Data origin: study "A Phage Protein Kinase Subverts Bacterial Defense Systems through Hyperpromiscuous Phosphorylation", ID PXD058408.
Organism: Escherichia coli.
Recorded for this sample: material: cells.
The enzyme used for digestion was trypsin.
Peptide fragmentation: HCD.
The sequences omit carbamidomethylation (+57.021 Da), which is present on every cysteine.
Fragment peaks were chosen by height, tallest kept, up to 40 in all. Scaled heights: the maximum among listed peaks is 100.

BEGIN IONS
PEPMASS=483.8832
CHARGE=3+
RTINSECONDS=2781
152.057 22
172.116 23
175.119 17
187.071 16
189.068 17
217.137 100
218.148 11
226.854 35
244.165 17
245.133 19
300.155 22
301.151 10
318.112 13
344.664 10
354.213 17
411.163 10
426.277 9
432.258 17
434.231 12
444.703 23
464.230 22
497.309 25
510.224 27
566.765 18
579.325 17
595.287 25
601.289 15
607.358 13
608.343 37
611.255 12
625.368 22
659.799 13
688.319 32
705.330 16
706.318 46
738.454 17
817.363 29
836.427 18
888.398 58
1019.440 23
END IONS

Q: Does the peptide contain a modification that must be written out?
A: No, none.

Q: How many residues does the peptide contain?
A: Its length is 13 residues.

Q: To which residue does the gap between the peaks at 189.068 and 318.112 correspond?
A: The two peaks differ by 129.044; this matches glutamate (E), residue mass 129.043.

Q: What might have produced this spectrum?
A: MGELMAESHASMR
Estimated probability: 0.99
Competing matches: nothing close

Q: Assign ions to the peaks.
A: 175.119 [y(1)] | 189.068 [b(2)] | 300.155 [internal GEL] | 301.151 [y(5)^2] | 318.112 [b(3)] | 344.664 [y(6)^2] | 444.703 [y(8)^2] | 464.230 [y(4)] | 510.224 [y(9)^2] | 566.765 [y(10)^2] | 601.289 [y(5)] | 659.799 [y(12)^2] | 688.319 [y(6)] | 817.363 [y(7)] | 888.398 [y(8)] | 1019.440 [y(9)]